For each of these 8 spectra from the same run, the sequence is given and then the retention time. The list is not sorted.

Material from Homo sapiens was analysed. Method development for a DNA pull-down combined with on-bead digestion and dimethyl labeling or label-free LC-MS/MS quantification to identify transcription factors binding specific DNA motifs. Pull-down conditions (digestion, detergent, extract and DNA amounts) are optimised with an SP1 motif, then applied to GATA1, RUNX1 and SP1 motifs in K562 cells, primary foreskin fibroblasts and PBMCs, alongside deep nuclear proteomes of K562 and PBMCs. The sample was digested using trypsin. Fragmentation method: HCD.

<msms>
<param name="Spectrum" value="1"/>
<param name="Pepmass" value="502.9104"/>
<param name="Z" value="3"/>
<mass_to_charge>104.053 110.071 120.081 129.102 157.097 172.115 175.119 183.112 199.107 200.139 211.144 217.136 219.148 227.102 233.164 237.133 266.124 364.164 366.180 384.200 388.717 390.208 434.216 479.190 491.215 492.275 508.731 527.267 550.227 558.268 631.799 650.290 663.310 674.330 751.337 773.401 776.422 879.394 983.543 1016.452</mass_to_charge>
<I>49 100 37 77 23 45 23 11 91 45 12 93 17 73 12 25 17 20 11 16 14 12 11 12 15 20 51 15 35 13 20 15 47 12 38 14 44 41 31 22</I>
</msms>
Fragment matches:
m/z 175.119: y1 +R
m/z 434.216: y3 +C[Carbamidomethyl]V
m/z 650.290: y5 +SE
m/z 751.337: y6 +T
m/z 879.394: y7 +Q
m/z 1016.452: y8 +H
m/z 508.731: y8++
m/z 558.268: y9++ +V
m/z 631.799: y10++ +F
m/z 217.136: a2
m/z 237.133: int VH
m/z 266.124: int HQ
m/z 384.200: int FVH
m/z 104.053: imm. M
m/z 110.071: imm. H
m/z 120.081: imm. F
Possible sequences:
1) MLFVHQTSEC[Carbamidomethyl]VR	0.99
Further peaks fit a co-eluting peptide: GVEVHPLVFHTNR/3 at m/z 502.27, with b2 157.097, y3 390.208, y4 527.267, y5 674.330, y6 773.401, y8 983.543
RT: 90.5 min

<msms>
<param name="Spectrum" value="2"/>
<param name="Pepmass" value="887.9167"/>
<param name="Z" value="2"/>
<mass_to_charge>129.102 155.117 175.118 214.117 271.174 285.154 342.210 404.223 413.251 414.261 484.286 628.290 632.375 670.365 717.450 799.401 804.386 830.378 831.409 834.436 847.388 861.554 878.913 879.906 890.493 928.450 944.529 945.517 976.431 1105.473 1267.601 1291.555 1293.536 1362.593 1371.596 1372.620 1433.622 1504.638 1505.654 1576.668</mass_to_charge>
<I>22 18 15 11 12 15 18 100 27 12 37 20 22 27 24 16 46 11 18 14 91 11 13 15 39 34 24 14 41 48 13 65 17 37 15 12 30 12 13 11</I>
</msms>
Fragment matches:
m/z 175.118: y1 +R
m/z 404.223: y4 +GTA
m/z 847.388: y9
m/z 976.431: y10 +E
m/z 1105.473: y11 +E
m/z 1291.555: y12 +W
m/z 1362.593: y13 +A
m/z 1433.622: y14 +A
m/z 1504.638: y15 +A
m/z 271.174: b3 +KAA
m/z 342.210: b4 +A
m/z 413.251: b5 +A
m/z 484.286: b6 +A
m/z 670.365: b7 +W
m/z 799.401: b8 +E
m/z 928.450: b9 +E
m/z 1371.596: b14
m/z 830.378: y9-NH3
m/z 878.913: p-H2O++
m/z 214.117: int AAA
m/z 285.154: int AAAA
m/z 1505.654: y15 13C
Possible sequences:
1) KAAAAAWEEPSSGN[Deamidated]GTAR	0.99
RT: 52.5 min

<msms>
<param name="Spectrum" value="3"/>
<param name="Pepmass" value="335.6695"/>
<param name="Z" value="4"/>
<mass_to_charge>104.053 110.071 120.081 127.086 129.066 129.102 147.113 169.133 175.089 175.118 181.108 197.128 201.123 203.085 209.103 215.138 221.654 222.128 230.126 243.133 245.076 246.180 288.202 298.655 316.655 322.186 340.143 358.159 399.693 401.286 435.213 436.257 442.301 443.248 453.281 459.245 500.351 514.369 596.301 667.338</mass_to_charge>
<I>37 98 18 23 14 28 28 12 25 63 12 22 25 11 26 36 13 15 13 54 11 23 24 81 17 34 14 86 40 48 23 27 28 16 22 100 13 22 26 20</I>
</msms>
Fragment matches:
m/z 175.118: y1 +R
m/z 322.186: y2 +F
m/z 459.245: y3 +H
m/z 230.126: y3++
m/z 596.301: y4 +H
m/z 298.655: y4++
m/z 667.338: y5 +A
m/z 399.693: y6++ +M
m/z 435.213: y7++ +A
m/z 243.133: b2 +LE
m/z 358.159: b3 +D
m/z 215.138: a2
m/z 175.089: int AM-CO
m/z 181.108: int AH-CO
m/z 203.085: int AM
m/z 209.103: int AH
m/z 245.076: int ED
m/z 340.143: int MAH
m/z 104.053: imm. M
m/z 110.071: imm. H
m/z 120.081: imm. F
Possible sequences:
1) LEDIAMAHHFR	0.99
RT: 77.5 min

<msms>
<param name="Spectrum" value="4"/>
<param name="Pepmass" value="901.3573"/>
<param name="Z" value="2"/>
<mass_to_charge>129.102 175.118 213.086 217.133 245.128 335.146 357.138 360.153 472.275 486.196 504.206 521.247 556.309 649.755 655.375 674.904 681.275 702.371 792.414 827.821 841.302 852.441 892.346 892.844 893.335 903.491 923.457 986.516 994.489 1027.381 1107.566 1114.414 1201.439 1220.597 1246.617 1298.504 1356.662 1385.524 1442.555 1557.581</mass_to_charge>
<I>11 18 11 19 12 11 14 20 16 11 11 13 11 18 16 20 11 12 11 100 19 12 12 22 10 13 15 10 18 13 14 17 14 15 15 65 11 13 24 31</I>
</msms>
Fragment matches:
m/z 175.118: y1 +R
m/z 335.146: y2 +C[Carbamidomethyl]
m/z 521.247: y4 +SV
m/z 681.275: y5 +C[Carbamidomethyl]
m/z 841.302: y6 +C[Carbamidomethyl]
m/z 1027.381: y7 +W
m/z 1114.414: y8 +S
m/z 1201.439: y9 +S
m/z 1298.504: y10 +P
m/z 649.755: y10++
m/z 1385.524: y11 +S
m/z 1442.555: y12 +G
m/z 1557.581: y13 +N[Deamidated]
m/z 827.821: y14++ +P
m/z 245.128: b2 +FP
m/z 360.153: b3 +N[Deamidated]
m/z 504.206: b5 +GS
m/z 486.196: b5-H2O
m/z 217.133: a2
m/z 892.346: p-H2O++
m/z 892.844: p-NH3++
m/z 213.086: int PN[Deamidated]
m/z 357.138: int PN[Deamidated]GS
Possible sequences:
1) FPN[Deamidated]GSPSSWC[Carbamidomethyl]C[Carbamidomethyl]SVC[Carbamidomethyl]R	0.99
RT: 170.3 min

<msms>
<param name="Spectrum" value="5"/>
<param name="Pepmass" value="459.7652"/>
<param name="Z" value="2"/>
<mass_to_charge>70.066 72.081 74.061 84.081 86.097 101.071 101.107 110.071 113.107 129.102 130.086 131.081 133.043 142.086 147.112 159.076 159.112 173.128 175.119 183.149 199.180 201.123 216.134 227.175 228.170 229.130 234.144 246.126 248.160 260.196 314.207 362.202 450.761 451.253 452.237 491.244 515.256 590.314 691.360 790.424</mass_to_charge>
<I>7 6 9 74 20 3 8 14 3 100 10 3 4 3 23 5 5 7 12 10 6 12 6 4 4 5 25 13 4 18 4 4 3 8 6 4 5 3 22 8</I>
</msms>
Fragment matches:
m/z 147.112: y1 +K
m/z 248.160: y2 +T
m/z 362.202: y3 +N
m/z 491.244: y4 +E
m/z 246.126: y4++
m/z 590.314: y5 +V
m/z 691.360: y6 +T
m/z 790.424: y7 +V
m/z 228.170: b2 +KV
m/z 129.102: y1-H2O
m/z 130.086: y1-NH3
m/z 101.107: a1
m/z 450.761: p-H2O++
m/z 451.253: p-NH3++
m/z 72.081: imm. V
m/z 74.061: imm. T
m/z 84.081: imm. K-NH3
Possible sequences:
1) KVTVENTK	0.99
RT: 8.2 min

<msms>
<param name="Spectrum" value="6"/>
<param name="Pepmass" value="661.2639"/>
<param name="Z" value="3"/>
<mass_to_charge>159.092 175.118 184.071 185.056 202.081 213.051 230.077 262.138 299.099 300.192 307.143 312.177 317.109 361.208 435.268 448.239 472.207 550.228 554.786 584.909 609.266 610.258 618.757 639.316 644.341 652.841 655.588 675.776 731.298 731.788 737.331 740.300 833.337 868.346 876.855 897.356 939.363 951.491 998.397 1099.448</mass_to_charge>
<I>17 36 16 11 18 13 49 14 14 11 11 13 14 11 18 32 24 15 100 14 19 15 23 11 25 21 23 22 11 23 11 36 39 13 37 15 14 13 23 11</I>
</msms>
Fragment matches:
m/z 175.118: y1 +R
m/z 312.177: y2 +H
m/z 472.207: y3 +C[Carbamidomethyl]
m/z 609.266: y4 +H
m/z 737.331: y5 +Q
m/z 897.356: y6 +C[Carbamidomethyl]
m/z 998.397: y7 +T
m/z 1099.448: y8 +T
m/z 550.228: y8++
m/z 618.757: y9++ +H
m/z 675.776: y10++ +N
m/z 740.300: y11++ +E
m/z 833.337: y12++ +W
m/z 876.855: y13++ +S
m/z 584.909: y13+++
m/z 230.077: b2 +ND
m/z 317.109: b3 +S
m/z 731.298: y11-H2O++
m/z 731.788: y11-NH3++
m/z 868.346: y13-NH3++
m/z 213.051: b2-NH3
m/z 299.099: b3-H2O
m/z 202.081: a2
m/z 655.588: p-NH3+++
m/z 159.092: imm. W
Possible sequences:
1) NDSWENHTTC[Carbamidomethyl]QHC[Carbamidomethyl]HR	0.99
RT: 19.2 min

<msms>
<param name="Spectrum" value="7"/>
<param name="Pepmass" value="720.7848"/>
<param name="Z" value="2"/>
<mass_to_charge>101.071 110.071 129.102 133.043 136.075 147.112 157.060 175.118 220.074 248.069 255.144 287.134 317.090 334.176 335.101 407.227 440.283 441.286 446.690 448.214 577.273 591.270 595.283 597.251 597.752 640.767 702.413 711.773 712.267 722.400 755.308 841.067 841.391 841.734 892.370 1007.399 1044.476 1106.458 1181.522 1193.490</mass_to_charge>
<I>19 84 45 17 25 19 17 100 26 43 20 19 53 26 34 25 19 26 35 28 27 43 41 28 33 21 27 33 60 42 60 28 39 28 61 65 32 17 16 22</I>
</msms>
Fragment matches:
m/z 175.118: y1 +R
m/z 448.214: y4 +SAD
m/z 595.283: y5 +F
m/z 755.308: y6 +C[Carbamidomethyl]
m/z 892.370: y7 +H
m/z 446.690: y7++
m/z 1007.399: y8 +D
m/z 1106.458: y9 +V
m/z 1193.490: y10 +S
m/z 597.251: y10++
m/z 640.767: y11++ +S
m/z 248.069: b2 +C[Carbamidomethyl]S
m/z 335.101: b3 +S
m/z 577.273: y5-H2O
m/z 317.090: b3-H2O
m/z 133.043: a1
m/z 220.074: a2
m/z 711.773: p-H2O++
m/z 712.267: p-NH3++
m/z 110.071: imm. H
m/z 597.752: y10++ 13C
Possible sequences:
1) C[Carbamidomethyl]SSVDHC[Carbamidomethyl]FSADR	0.99
RT: 35.5 min

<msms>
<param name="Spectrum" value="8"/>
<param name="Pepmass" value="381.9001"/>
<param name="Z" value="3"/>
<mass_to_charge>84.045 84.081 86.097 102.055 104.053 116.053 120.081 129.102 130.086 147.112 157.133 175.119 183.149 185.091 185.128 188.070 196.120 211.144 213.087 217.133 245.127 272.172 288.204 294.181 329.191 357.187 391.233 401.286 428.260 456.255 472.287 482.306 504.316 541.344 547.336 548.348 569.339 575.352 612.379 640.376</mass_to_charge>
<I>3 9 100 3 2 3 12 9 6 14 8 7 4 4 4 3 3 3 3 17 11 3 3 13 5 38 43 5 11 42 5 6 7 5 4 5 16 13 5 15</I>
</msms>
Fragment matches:
m/z 147.112: y1 +K
m/z 294.181: y2 +F
m/z 391.233: y3 +P
m/z 196.120: y3++
m/z 504.316: y4 +L
m/z 575.352: y5 +A
m/z 357.187: b3 +RAE
m/z 456.255: b4 +V
m/z 569.339: b5 +L
m/z 640.376: b6 +A
m/z 129.102: y1-H2O
m/z 130.086: y1-NH3
m/z 329.191: a3
m/z 428.260: a4
m/z 541.344: a5
m/z 612.379: a6
m/z 157.133: int LA-CO
m/z 183.149: int LP-CO
m/z 185.128: int LA
m/z 211.144: int LP
m/z 217.133: int PF-CO
m/z 245.127: int PF
m/z 84.045: imm. E-H2O
m/z 84.081: imm. K-NH3
m/z 86.097: imm. L/I
m/z 102.055: imm. E
m/z 120.081: imm. F
Possible sequences:
1) RAEVLALPFK	0.99
RT: 153.6 min